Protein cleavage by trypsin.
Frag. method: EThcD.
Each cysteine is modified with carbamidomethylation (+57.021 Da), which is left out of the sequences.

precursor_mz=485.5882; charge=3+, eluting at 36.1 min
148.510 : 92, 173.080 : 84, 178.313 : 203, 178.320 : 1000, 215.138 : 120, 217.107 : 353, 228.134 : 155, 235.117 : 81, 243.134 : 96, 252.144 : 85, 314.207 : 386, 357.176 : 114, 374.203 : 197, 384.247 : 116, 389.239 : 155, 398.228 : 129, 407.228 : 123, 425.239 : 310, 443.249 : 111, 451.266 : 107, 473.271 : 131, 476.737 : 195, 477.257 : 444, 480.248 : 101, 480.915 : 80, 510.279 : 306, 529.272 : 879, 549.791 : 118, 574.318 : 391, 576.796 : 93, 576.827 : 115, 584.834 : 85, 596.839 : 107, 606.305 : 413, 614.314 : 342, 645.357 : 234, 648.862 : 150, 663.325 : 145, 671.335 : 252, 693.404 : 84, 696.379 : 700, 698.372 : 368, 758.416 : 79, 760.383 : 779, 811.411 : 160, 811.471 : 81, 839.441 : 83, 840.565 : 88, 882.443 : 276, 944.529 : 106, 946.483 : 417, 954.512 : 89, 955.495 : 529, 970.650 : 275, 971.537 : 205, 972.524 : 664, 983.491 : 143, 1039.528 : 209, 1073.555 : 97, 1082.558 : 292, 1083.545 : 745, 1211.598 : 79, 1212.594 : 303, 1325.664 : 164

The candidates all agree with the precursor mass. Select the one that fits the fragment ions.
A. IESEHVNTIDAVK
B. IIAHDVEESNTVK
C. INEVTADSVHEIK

C; INEVTADSVHEIK. Number of matched b, y, c and z ions: 4 for A, 4 for B and 23 for C.

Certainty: 0.99
Matched peaks: 215.138: internal EI-CO | 228.134: b2 | 243.134: internal EI | 357.176: b3 | 374.203: c3 | 389.239: y3 | 473.271: c4 | 510.279: z4 | 549.791: y10^2+ | 574.318: c5 | 606.305: z11^2+ | 614.314: y11^2+ | 645.357: c6 | 671.335: y12^2+ | 696.379: z6 | 760.383: c7 | 811.411: z7 | 882.443: z8 | 946.483: c9 | 983.491: z9 | 1082.558: z10 | 1083.545: c10 | 1211.598: z11 | 1212.594: c11 | 1325.664: c12